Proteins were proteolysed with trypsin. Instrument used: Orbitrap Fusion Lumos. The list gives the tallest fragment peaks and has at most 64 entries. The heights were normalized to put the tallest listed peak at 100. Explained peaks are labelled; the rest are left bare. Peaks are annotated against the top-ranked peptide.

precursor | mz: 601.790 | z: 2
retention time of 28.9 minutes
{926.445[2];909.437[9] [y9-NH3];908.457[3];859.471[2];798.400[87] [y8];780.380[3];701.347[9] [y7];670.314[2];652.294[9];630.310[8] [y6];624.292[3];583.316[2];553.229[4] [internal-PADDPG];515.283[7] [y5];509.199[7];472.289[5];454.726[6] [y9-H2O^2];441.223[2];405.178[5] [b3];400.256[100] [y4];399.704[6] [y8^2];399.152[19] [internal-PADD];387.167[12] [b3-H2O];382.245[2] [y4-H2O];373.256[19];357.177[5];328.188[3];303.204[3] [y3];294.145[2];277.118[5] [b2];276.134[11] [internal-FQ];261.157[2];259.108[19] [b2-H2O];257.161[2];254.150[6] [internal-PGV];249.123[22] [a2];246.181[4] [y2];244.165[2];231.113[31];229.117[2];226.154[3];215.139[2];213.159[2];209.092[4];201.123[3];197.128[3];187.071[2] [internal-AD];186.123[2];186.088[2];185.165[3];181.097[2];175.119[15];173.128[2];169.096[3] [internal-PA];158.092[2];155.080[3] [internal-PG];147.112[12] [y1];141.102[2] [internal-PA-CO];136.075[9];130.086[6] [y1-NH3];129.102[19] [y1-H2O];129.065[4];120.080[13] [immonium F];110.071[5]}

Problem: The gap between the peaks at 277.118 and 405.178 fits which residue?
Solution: Taking the difference yields 128.060, in agreement with glutamine (Q), residue mass 128.059.

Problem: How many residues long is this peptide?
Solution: 11 amino acid residues.

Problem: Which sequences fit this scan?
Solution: EFQPADDPGVK (prob. 99%)